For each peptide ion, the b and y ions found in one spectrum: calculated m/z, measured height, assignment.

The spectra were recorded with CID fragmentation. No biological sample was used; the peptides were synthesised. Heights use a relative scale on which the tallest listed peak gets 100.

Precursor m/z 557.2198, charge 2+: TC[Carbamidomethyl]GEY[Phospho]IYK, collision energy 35
262.086 (20%) <b2>, 310.176 (4%) <y2>, 319.107 (1%) <b3>, 423.260 (3%) <y3>, 426.681 (1%) <y6²⁺>,
448.150 (2%) <b4>, 506.696 (28%) <y7²⁺>, 666.290 (9%) <y4>, 691.179 (1%) <b5>, 795.332 (5%) <y5>,
804.263 (3%) <b6>, 852.354 (100%) <y6>, 967.327 (5%) <b7>

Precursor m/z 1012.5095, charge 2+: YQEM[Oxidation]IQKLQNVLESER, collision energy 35
391.194 (25%) <y3>, 520.236 (17%) <y4>, 633.320 (33%) <y5>, 681.291 (8%) <b5>, 732.389 (17%) <y6>,
802.427 (25%) <y13²⁺>, 809.350 (8%) <b6>, 846.432 (42%) <y7>, 866.949 (33%) <y14²⁺>, 937.445 (17%) <b7>,
974.490 (67%) <y8>, 1050.529 (17%) <b8>, 1087.574 (100%) <y9>, 1178.587 (8%) <b9>, 1215.669 (58%) <y10>,
1343.728 (50%) <y11>, 1391.699 (17%) <b11>, 1456.812 (17%) <y12>, 1504.783 (8%) <b12>, 1633.825 (17%) <b13>

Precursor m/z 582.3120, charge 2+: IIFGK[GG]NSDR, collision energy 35
175.119 (1%) <y1>, 227.175 (11%) <b2>, 290.146 (1%) <y2>, 367.183 (2%) <y5²⁺>, 374.244 (3%) <b3>,
377.178 (3%) <y3>, 395.694 (1%) <y6²⁺>, 469.228 (100%) <y7²⁺>, 491.221 (8%) <y4>, 525.770 (21%) <y8²⁺>,
673.403 (5%) <b5>, 733.359 (4%) <y5>, 787.446 (2%) <b6>, 790.380 (22%) <y6>, 874.478 (1%) <b7>,
937.449 (48%) <y7>, 989.505 (3%) <b8>

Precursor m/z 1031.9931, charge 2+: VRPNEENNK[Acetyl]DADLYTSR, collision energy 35
363.199 (2%) <y3>, 467.272 (1%) <b4>, 526.262 (5%) <y4>, 596.315 (8%) <b5>, 639.346 (100%) <y5>,
712.824 (2%) <b12²⁺>, 725.358 (9%) <b6>, 754.373 (4%) <y6>, 769.366 (1%) <b13²⁺>, 825.410 (77%) <y7>,
839.401 (4%) <b7>, 850.897 (1%) <b14²⁺>, 855.882 (2%) <y14²⁺>, 904.408 (10%) <y15²⁺>, 940.437 (6%) <y8>,
944.937 (1%) <b16²⁺>, 953.444 (4%) <b8>, 1110.543 (4%) <y9>, 1123.549 (4%) <b9>, 1224.585 (4%) <y10>,
1238.576 (92%) <b10>, 1309.613 (4%) <b11>, 1338.628 (14%) <y11>, 1424.640 (91%) <b12>, 1467.671 (9%) <y12>,
1537.724 (6%) <b13>, 1596.714 (2%) <y13>, 1700.787 (5%) <b14>, 1807.809 (15%) <y15>, 1888.867 (2%) <b16>

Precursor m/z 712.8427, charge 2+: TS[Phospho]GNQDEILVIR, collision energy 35
269.053 (2%) <b2>, 288.203 (55%) <y2>, 326.075 (4%) <b3>, 371.745 (4%) <y6²⁺>, 387.271 (66%) <y3>,
429.258 (7%) <y7²⁺>, 440.118 (8%) <b4>, 493.287 (4%) <y8²⁺>, 500.355 (100%) <y4>, 550.309 (13%) <y9²⁺>,
568.176 (15%) <b5>, 578.820 (26%) <y10²⁺>, 613.440 (42%) <y5>, 662.319 (10%) <y11²⁺>, 683.203 (40%) <b6>,
742.482 (27%) <y6>, 812.246 (8%) <b7>, 857.509 (25%) <y7>, 925.330 (21%) <b8>, 985.568 (18%) <y8>,
1038.414 (7%) <b9>, 1099.611 (4%) <y9>, 1137.482 (12%) <b10>, 1156.632 (10%) <y10>, 1250.566 (13%) <b11>

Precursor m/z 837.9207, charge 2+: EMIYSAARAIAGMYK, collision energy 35
261.090 (11%) <b2>, 310.176 (34%) <y2>, 374.174 (11%) <b3>, 441.217 (9%) <y3>, 455.252 (2%) <y8²⁺>,
461.726 (2%) <b8²⁺>, 498.238 (59%) <y4>, 526.289 (4%) <y10²⁺>, 537.238 (1%) <b4>, 569.275 (87%) <y5>,
569.805 (36%) <y11²⁺>, 589.305 (3%) <b11²⁺>, 617.816 (11%) <b12²⁺>, 651.337 (58%) <y12²⁺>, 682.359 (17%) <y6>,
683.336 (9%) <b13²⁺>, 695.307 (3%) <b6>, 707.879 (57%) <y13²⁺>, 753.396 (25%) <y7>, 764.868 (13%) <b14²⁺>,
766.344 (5%) <b7>, 773.399 (61%) <y14²⁺>, 909.497 (15%) <y8>, 922.445 (20%) <b8>, 980.535 (31%) <y9>,
993.482 (33%) <b9>, 1051.572 (30%) <y10>, 1106.566 (87%) <b10>, 1138.604 (59%) <y11>, 1177.603 (83%) <b11>,
1234.625 (34%) <b12>, 1301.667 (41%) <y12>, 1365.665 (100%) <b13>, 1414.751 (8%) <y13>, 1528.729 (41%) <b14>,
1545.792 (1%) <y14>

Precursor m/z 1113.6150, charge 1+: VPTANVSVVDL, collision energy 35
369.213 (2%) <b4>, 483.256 (44%) <b5>, 532.298 (1%) <y5>, 582.325 (34%) <b6>, 669.357 (16%) <b7>,
745.409 (3%) <y7>, 768.425 (54%) <b8>, 816.446 (2%) <y8>, 867.493 (56%) <b9>, 917.494 (2%) <y9>,
982.520 (100%) <b10>, 1014.547 (6%) <y10>

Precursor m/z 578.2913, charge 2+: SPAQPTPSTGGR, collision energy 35
185.092 (2%) <b2>, 256.129 (6%) <b3>, 384.188 (30%) <b4>, 386.701 (5%) <y8²⁺>, 450.730 (2%) <y9²⁺>,
477.242 (1%) <y5>, 486.249 (1%) <y10²⁺>, 534.775 (4%) <y11²⁺>, 574.294 (4%) <y6>, 675.342 (2%) <y7>,
772.395 (100%) <y8>, 900.453 (4%) <y9>, 971.490 (3%) <y10>

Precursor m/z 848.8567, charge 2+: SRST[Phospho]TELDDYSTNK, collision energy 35
244.140 (6%) <b2>, 261.156 (5%) <y2>, 331.172 (8%) <b3>, 362.203 (13%) <y3>, 421.680 (2%) <y7²⁺>,
428.184 (11%) <b7²⁺>, 449.235 (15%) <y4>, 478.222 (3%) <y8²⁺>, 485.698 (13%) <b8²⁺>, 512.186 (11%) <b4>,
542.743 (10%) <y9²⁺>, 543.211 (4%) <b9²⁺>, 593.267 (2%) <y10²⁺>, 612.299 (100%) <y5>, 613.234 (35%) <b5>,
624.743 (11%) <b10²⁺>, 718.782 (23%) <b12²⁺>, 727.326 (66%) <y6>, 742.277 (35%) <b6>, 775.804 (14%) <b13²⁺>,
805.341 (42%) <y13²⁺>, 842.353 (5%) <y7>, 855.361 (2%) <b7>, 955.437 (13%) <y8>, 970.388 (22%) <b8>,
1084.479 (20%) <y9>, 1085.415 (44%) <b9>, 1185.527 (22%) <y10>, 1248.478 (10%) <b10>, 1366.541 (1%) <y11>,
1436.558 (2%) <b12>, 1453.573 (8%) <y12>, 1550.601 (11%) <b13>

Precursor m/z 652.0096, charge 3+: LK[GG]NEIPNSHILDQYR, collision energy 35
233.624 (7%) <y3²⁺>, 300.161 (2%) <b4²⁺>, 338.182 (5%) <y2>, 356.229 (19%) <b2>, 356.703 (20%) <b5²⁺>,
404.222 (2%) <y6²⁺>, 405.229 (2%) <b6²⁺>, 462.251 (4%) <b7²⁺>, 466.241 (26%) <y3>, 470.272 (17%) <b3>,
472.751 (6%) <y7²⁺>, 505.767 (5%) <b8²⁺>, 516.267 (6%) <y8²⁺>, 573.289 (6%) <y9²⁺>, 574.296 (25%) <b9²⁺>,
581.268 (20%) <y4>, 599.315 (19%) <b4>, 621.815 (100%) <y10²⁺>, 630.838 (32%) <b10²⁺>, 678.357 (35%) <y11²⁺>,
687.380 (5%) <b11²⁺>, 694.352 (48%) <y5>, 712.399 (26%) <b5>, 742.878 (20%) <y12²⁺>, 744.894 (13%) <b12²⁺>,
799.900 (95%) <y13²⁺>, 807.436 (26%) <y6>, 808.923 (8%) <b13²⁺>, 809.452 (4%) <b6>, 890.455 (8%) <b14²⁺>,
920.969 (12%) <y14²⁺>, 923.495 (9%) <b7>, 944.495 (7%) <y7>, 1010.527 (4%) <b8>, 1031.527 (4%) <y8>,
1145.570 (1%) <y9>, 1147.585 (1%) <b9>, 1242.623 (13%) <y10>

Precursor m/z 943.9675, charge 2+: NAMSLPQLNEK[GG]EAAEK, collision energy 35
317.128 (1%) <b3>, 347.193 (2%) <y3>, 404.160 (3%) <b4>, 418.230 (4%) <y4>, 517.244 (5%) <b5>,
547.272 (3%) <y5>, 685.849 (26%) <y11²⁺>, 742.355 (11%) <b7>, 785.907 (7%) <y13²⁺>, 789.410 (5%) <y6>,
851.427 (9%) <y14²⁺>, 855.439 (1%) <b8>, 886.946 (15%) <y15²⁺>, 918.453 (6%) <y7>, 969.482 (2%) <b9>,
1032.496 (10%) <y8>, 1098.525 (1%) <b10>, 1145.580 (8%) <y9>, 1273.638 (3%) <y10>, 1340.663 (2%) <b11>,
1370.691 (100%) <y11>, 1469.705 (2%) <b12>, 1483.775 (5%) <y12>, 1540.742 (2%) <b13>, 1570.807 (4%) <y13>,
1611.780 (3%) <b14>

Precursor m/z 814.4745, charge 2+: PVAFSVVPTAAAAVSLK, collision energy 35
268.166 (3%) <b3>, 347.229 (1%) <y3>, 415.234 (6%) <b4>, 416.250 (1%) <y9²⁺>, 502.266 (4%) <b5>,
514.311 (1%) <y11²⁺>, 517.334 (2%) <y5>, 588.372 (2%) <y6>, 601.334 (15%) <b6>, 659.409 (3%) <y7>,
680.895 (1%) <y14²⁺>, 700.403 (33%) <b7>, 716.414 (2%) <y15²⁺>, 730.446 (2%) <y8>, 765.948 (8%) <y16²⁺>,
797.456 (10%) <b8>, 831.493 (2%) <y9>, 898.503 (2%) <b9>, 928.546 (100%) <y10>, 969.540 (3%) <b10>,
1027.615 (47%) <y11>, 1040.578 (3%) <b11>, 1111.615 (2%) <b12>, 1126.683 (13%) <y12>, 1213.715 (19%) <y13>,
1281.720 (2%) <b14>, 1360.783 (6%) <y14>, 1431.821 (6%) <y15>

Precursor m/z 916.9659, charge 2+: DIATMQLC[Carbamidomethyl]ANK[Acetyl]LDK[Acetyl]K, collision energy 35
300.155 (2%) <b3>, 317.218 (16%) <y2>, 401.203 (6%) <b4>, 432.245 (28%) <y3>, 532.244 (5%) <b5>,
545.329 (26%) <y4>, 651.348 (4%) <y10²⁺>, 660.302 (10%) <b6>, 715.435 (19%) <y5>, 716.868 (12%) <y11²⁺>,
758.860 (6%) <b13²⁺>, 767.392 (27%) <y12²⁺>, 773.386 (32%) <b7>, 802.910 (23%) <y13²⁺>, 829.478 (48%) <y6>,
843.913 (2%) <b14²⁺>, 859.452 (2%) <y14²⁺>, 900.515 (36%) <y7>, 933.417 (7%) <b8>, 1004.454 (19%) <b9>,
1060.546 (100%) <y8>, 1118.497 (8%) <b10>, 1173.630 (58%) <y9>, 1288.602 (28%) <b11>, 1301.688 (41%) <y10>,
1401.687 (31%) <b12>, 1432.729 (13%) <y11>, 1516.713 (14%) <b13>, 1533.776 (6%) <y12>, 1686.819 (11%) <b14>